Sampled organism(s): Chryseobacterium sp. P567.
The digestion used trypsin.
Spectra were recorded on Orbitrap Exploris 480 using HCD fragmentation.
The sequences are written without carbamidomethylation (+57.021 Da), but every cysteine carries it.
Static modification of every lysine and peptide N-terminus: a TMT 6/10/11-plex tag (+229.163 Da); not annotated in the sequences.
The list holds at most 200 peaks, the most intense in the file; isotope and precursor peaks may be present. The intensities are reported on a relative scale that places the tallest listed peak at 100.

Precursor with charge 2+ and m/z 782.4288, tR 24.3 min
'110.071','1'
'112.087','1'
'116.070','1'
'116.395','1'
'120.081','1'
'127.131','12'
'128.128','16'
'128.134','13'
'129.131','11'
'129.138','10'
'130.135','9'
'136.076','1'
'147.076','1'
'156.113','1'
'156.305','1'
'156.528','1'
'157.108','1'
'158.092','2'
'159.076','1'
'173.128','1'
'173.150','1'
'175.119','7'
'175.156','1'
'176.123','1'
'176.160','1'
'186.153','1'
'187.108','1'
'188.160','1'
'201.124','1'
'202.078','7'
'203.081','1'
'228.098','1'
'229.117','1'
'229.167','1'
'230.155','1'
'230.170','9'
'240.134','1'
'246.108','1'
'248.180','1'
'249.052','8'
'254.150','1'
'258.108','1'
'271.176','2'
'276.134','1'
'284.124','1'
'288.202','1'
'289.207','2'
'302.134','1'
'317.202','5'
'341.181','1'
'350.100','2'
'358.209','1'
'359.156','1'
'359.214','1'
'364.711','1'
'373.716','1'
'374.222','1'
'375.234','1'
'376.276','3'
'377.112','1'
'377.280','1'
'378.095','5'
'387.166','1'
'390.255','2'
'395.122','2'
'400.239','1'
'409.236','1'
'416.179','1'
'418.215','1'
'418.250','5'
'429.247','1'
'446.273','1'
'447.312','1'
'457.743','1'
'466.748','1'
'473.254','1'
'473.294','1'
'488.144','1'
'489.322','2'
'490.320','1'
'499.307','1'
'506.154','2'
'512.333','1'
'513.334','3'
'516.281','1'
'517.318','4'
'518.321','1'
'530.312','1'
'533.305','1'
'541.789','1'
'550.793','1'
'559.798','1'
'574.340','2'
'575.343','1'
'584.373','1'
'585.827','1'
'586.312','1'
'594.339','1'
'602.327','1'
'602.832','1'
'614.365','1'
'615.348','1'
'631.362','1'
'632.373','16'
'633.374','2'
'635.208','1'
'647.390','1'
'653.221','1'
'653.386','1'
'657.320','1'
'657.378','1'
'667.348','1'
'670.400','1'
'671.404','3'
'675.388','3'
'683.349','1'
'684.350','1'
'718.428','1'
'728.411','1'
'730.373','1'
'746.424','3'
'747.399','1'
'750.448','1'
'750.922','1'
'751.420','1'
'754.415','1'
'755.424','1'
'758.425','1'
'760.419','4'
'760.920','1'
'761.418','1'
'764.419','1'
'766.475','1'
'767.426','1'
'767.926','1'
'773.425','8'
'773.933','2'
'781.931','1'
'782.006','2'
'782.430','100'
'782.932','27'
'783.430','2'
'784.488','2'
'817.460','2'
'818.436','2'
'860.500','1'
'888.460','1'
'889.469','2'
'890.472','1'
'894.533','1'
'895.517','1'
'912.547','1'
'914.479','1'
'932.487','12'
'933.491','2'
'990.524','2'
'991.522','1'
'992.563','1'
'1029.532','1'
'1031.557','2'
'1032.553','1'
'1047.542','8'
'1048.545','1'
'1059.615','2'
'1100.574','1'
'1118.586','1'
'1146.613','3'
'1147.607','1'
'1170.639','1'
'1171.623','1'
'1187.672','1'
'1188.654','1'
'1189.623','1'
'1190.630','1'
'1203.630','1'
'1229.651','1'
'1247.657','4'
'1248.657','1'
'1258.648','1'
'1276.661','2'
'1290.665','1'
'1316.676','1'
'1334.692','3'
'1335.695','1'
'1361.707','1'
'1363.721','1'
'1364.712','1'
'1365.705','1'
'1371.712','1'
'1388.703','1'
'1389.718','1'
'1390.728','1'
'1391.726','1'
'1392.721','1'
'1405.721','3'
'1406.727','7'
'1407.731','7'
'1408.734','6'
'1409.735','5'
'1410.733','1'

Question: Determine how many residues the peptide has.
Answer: It has 14 residues.

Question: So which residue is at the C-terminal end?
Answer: Residue: arginine (R).

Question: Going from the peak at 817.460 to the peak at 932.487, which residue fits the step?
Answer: The gap equals 115.027 and corresponds to aspartate (D), which has a residue mass of 115.027.

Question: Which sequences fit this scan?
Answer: STVGTAADVSASLR, almost certain

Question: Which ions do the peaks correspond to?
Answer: R-NH3 immonium (112.087); reporter ion (127.131); reporter ion (128.128); reporter ion (128.134); reporter ion (129.131); reporter ion (129.138); reporter ion (130.135); y1-H2O+ (157.108); y1-NH3+ (158.092); int GT (159.076); int TV-CO (173.128); y1+ (175.119); y1+ 13C (176.123); int VS (187.108); int TV (201.124); int SAS-H2O (228.098); intact tag (230.170); int SAS (246.108); int AAD (258.108); y2-NH3+ (271.176); int DVS-H2O (284.124); y2+ (288.202); a1+ (289.207); int DVS (302.134); b1+ (317.202); y3-NH3+ (358.209); int TAAD (359.156); y3-NH3+ 13C (359.214); y3+ (375.234); a2+ (390.255); b2-H2O+ (400.239); b2+ (418.250); y4-NH3+ (429.247); y4+ (446.273); a3+ (489.322); b3-H2O+ (499.307); y5-NH3+ (516.281); b3+ (517.318); b3+ 13C (518.321); y5+ (533.305); b4+ (574.340); b4+ 13C (575.343); y6-H2O+ (614.365); y6-NH3+ (615.348); y6+ (632.373); y6+ 13C (633.374); a5+ (647.390); b5-H2O+ (657.378); b5+ (675.388); a6+ (718.428); b6-H2O+ (728.411); y7-NH3+ (730.373); b6+ (746.424); y7+ (747.399); prec-H2O++ (773.425); prec-H2O++ 13C (773.933); prec++ (782.430); prec++ 13C (782.932); prec++ 13C2 (783.430); b7+ (817.460); y8+ (818.436); y9+ (889.469); y9+ 13C (890.472); b8-H2O+ (914.479); b8+ (932.487); b8+ 13C (933.491); y10+ (990.524); y10+ 13C (991.522); y11-H2O+ (1029.532); b9+ (1031.557); b9+ 13C (1032.553); y11+ (1047.542); y11+ 13C (1048.545); b10-H2O+ (1100.574); b10+ (1118.586); y12+ (1146.613); y12+ 13C (1147.607); b11-H2O+ (1171.623); b11+ (1189.623); b11+ 13C (1190.630); y13-H2O+ (1229.651); y13+ (1247.657); a12+ (1248.657); b12-H2O+ (1258.648); b12+ (1276.661)

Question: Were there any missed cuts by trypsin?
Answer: Count: 0.

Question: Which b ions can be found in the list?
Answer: b1, b2, b3, b4, b5, b6, b7, b8, b9, b10, b11 and b12.